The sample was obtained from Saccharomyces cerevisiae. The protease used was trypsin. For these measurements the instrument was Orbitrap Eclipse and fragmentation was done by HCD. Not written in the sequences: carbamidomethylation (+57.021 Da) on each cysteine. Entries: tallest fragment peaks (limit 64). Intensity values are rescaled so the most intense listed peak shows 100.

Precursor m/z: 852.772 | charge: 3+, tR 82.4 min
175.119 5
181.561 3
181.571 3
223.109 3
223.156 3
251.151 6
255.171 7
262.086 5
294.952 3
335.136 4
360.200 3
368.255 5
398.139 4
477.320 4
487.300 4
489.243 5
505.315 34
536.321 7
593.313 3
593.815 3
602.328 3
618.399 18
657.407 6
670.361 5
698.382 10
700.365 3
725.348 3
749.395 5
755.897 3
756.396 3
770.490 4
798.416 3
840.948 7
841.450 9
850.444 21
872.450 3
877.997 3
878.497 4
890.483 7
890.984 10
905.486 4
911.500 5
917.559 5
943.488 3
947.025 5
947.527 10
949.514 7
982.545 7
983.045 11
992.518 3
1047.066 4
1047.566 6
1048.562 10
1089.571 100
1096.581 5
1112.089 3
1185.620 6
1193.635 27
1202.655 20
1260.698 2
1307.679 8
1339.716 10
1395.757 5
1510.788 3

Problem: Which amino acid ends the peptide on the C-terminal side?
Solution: Arginine [R].

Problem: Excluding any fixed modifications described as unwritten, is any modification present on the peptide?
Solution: Yes, this peptide carries acetylation on K9.

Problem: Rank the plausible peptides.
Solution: {"YGNEEALVK(ac)DPIHHLFDVYVR": 0.99}

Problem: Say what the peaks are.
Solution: 175.119 (y(1)), 335.136 (b(3)), 536.321 (y(4)), 593.313 (y(9)++), 593.815 (y(9)++ iso1), 698.382 (y(11)++), 755.897 (y(12)++), 756.396 (y(12)++ iso1), 798.416 (y(6)), 840.948 (y(13)++), 841.450 (y(13)++ iso1), 890.483 (y(14)++), 890.984 (y(14)++ iso1), 911.500 (y(7)), 947.025 (y(15)++), 947.527 (y(15)++ iso1), 982.545 (y(16)++), 983.045 (y(16)++ iso1), 1047.066 (y(17)++), 1047.566 (y(17)++ iso1), 1048.562 (y(8)), 1185.620 (y(9)), 1395.757 (y(11)), 1510.788 (y(12))

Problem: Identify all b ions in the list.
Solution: b3.

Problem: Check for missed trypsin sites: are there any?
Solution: None were missed.

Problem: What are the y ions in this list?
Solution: y1, y4, y6, y7, y8, y9, y11, y12, y13, y14, y15, y16 and y17.